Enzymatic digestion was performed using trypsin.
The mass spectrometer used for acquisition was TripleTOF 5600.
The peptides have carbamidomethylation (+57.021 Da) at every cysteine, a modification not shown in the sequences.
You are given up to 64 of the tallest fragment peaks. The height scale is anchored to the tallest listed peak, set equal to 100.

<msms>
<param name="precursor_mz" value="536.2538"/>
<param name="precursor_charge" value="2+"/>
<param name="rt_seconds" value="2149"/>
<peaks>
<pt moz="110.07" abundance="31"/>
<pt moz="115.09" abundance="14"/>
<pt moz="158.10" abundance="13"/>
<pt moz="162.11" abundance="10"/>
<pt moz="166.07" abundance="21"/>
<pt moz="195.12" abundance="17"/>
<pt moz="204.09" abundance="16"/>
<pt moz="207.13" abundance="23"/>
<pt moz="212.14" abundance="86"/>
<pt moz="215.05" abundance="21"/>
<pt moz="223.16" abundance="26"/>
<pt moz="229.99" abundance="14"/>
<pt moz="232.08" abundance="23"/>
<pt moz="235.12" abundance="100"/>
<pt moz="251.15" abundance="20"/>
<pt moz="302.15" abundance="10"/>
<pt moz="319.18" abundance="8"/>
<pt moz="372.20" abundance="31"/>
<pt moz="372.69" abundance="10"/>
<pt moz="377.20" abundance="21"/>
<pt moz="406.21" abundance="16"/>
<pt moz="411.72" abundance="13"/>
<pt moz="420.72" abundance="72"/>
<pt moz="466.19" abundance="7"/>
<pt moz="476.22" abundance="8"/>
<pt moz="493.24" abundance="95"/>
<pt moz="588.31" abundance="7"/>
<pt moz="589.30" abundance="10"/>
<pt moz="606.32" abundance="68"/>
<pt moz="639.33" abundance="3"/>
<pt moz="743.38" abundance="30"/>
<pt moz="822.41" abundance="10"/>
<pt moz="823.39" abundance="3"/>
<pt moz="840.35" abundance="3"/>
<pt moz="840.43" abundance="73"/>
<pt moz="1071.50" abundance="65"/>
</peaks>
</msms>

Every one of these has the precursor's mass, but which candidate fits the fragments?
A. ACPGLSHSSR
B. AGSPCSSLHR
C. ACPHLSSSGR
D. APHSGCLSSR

C. b and y ions matched to peaks: 4 for A, 0 for B, 9 for C and 0 for D.

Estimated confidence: high
Fragment matches: 235.12 int. PH | 493.24 y5 | 840.43 y8 | 420.72 y8(2+) | 606.32 y6 | 372.20 y7(2+) | 110.07 immonium H | 743.38 y7 | 223.16 int. HL-CO | 232.08 b2 | 207.13 int. PH-CO | 251.15 int. HL | 406.21 y4 | 411.72 y8-H2O(2+) | 302.15 y3-NH3 | 589.30 y6-NH3 | 822.41 y8-H2O | 319.18 y3 | 466.19 b4 | 588.31 y6-H2O | 823.39 y8-NH3